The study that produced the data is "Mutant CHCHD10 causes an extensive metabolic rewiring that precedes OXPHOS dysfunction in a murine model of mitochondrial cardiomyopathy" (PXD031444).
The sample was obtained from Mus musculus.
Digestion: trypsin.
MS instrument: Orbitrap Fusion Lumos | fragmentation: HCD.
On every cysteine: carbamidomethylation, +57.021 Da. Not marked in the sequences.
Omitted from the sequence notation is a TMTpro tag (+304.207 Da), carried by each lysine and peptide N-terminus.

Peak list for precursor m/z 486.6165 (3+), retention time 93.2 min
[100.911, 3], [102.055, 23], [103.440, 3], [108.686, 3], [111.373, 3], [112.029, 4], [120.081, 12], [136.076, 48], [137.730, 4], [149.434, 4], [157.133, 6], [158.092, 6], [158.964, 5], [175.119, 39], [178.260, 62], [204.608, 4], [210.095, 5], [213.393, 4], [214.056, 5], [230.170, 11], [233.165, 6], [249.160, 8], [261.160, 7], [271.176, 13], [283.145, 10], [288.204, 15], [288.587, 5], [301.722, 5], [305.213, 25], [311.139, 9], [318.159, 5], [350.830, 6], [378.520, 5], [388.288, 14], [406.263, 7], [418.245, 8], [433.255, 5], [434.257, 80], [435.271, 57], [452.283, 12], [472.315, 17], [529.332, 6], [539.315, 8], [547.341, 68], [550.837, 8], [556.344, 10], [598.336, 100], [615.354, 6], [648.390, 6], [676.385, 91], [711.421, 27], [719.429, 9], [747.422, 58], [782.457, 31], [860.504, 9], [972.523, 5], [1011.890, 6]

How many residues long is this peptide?
Number of residues: 9.

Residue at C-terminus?
Arginine, i.e. R.

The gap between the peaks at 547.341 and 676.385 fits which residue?
The gap is 129.044, which matches glutamate (E), residue mass 129.043.

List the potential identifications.
ELEALYFLR
Estimated confidence: very high, 99%

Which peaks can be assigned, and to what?
175.119 is y1, 288.204 is y2, 435.271 is y3, 598.336 is y4, 711.421 is y5, 782.457 is y6, 434.257 is b1, 547.341 is b2, 676.385 is b3, 747.422 is b4, 860.504 is b5, 158.092 is y1-NH3, 271.176 is y2-NH3, 418.245 is y3-NH3, 529.332 is b2-H2O, 406.263 is a1, 648.390 is a3, 719.429 is a4, 233.165 is int. FL-CO, 261.160 is int. FL, 283.145 is int. YF-CO, 311.139 is int. YF, 102.055 is imm E, 120.081 is imm F, 136.076 is imm Y, 305.213 is cleaved tag

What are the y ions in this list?
y1, y2, y3, y4, y5 and y6.